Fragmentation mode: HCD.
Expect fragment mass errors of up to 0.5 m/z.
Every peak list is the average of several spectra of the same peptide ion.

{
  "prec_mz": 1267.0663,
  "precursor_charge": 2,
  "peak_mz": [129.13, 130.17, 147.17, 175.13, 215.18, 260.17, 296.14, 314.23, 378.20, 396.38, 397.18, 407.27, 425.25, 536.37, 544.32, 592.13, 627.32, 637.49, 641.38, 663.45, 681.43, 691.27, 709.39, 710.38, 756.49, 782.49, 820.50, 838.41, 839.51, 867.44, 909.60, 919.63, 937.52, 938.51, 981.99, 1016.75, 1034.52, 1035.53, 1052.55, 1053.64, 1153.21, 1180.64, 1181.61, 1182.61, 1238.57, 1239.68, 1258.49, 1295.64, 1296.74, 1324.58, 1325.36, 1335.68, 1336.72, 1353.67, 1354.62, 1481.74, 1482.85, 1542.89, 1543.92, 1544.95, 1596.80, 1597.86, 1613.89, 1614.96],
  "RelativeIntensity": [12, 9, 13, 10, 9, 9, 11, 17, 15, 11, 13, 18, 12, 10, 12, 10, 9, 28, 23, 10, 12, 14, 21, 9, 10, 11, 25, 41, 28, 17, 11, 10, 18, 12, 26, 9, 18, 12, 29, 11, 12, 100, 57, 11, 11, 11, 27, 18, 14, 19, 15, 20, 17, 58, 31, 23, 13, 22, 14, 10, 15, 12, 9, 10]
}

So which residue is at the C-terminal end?
K (lysine).

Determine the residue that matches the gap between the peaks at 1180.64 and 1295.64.
The step is 115.00; aspartate (D) has residue mass 115.03 and matches it.

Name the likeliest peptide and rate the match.
EIAEEHEVDWDPSETETEFLK - confident

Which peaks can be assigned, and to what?
y1-18 = 129.13; y1 = 147.17; a2 = 215.18; y2 = 260.17; b3-18 = 296.14; b3 = 314.23; y3 = 407.27; b4-18 = 425.25; y4 = 536.37; a5 = 544.32; y5 = 637.49; a6 = 681.43; b6-18 = 691.27; b6 = 709.39; b6 isotope = 710.38; b7-18 = 820.50; b7 = 838.41; b7 isotope = 839.51; y7 = 867.44; b8 = 937.52; b8 isotope = 938.51; b9-18 = 1034.52; b9-18 isotope = 1035.53; b9 = 1052.55; b9 isotope = 1053.64; y10 = 1180.64; y10 isotope = 1181.61; b10 = 1238.57; b10 isotope = 1239.68; y11 = 1295.64; y11 isotope = 1296.74; b11-18 = 1335.68; b11-18 isotope = 1336.72; b11 = 1353.67; b11 isotope = 1354.62; y12 = 1481.74; y12 isotope = 1482.85; y13 = 1596.80; y13 isotope = 1597.86

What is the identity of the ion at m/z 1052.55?
The m/z 1052.55 peak is b9, meaning the first 9 residues (EIAEEHEVD), charge 1+.